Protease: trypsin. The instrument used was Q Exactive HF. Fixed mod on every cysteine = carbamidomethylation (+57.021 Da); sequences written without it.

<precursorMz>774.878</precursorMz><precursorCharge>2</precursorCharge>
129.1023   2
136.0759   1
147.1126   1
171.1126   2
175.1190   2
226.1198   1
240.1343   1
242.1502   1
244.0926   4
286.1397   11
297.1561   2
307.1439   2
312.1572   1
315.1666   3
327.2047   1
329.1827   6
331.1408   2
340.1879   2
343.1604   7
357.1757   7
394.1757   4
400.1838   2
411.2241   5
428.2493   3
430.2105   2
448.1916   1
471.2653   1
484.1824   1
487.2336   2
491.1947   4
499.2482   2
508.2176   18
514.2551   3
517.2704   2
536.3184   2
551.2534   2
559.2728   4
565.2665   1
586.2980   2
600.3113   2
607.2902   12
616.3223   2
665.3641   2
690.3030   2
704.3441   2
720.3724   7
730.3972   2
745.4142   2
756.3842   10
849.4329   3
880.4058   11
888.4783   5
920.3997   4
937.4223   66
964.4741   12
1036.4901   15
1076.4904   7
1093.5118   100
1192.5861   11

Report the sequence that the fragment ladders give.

For the precursor at m/z 774.878 in charge state 2+, the neutral mass is 1547.741 Da.

Start at 19.018 (water plus a proton) and follow the y series from the C-terminus:
y1 147.1126: +128.0948 = K
y2 307.1439: +160.0313 = C(+57.02)
y3 394.1757: +87.0318 = S
y4 508.2176: +114.0419 = N
y5 607.2902: +99.0726 = V
y6 720.3724: +113.0822 = L/I
y7 880.4058: +160.0334 = C(+57.02)
y8 937.4223: +57.0165 = G
y9 1036.4901: +99.0678 = V
y10 1093.5118: +57.0217 = G
y11 1192.5861: +99.0743 = V
The whole peptide (MH+) lies 356.16 above the last y ion, matching a gap, not read here

b series, N-terminal end first, starting from the mass of a proton (1.007):
b2 171.1126: +170.1053 = a gap, perhaps A + V, or G + L/I
b3 286.1397: +115.0271 = D
b4 357.1757: +71.0360 = A

Result: [gap 170.1053]DAVGVGCLVNSCK, incomplete where a mass is shown. Any L could be I.

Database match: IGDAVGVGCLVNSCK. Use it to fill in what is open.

170.1053 Da is IG, whose residues add up to 170.106.
Peptide mass: 1547.744 Da (calculated).

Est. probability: 99%
Assignments: 147.1126 is y1, 307.1439 is y2, 394.1757 is y3, 508.2176 is y4, 607.2902 is y5, 720.3724 is y6, 880.4058 is y7, 937.4223 is y8, 1036.4901 is y9, 1093.5118 is y10, 1192.5861 is y11, 171.1126 is b2, 286.1397 is b3, 357.1757 is b4, 129.1023 is y1-H2O, 491.1947 is y4-NH3, 920.3997 is y8-NH3, 1076.4904 is y10-NH3, 329.1827 is a4, 244.0926 is int GDA, 327.2047 is int LVN, 331.1408 is int GCL, 343.1604 is int GDAV, 430.2105 is int VGCL, 487.2336 is int CLVN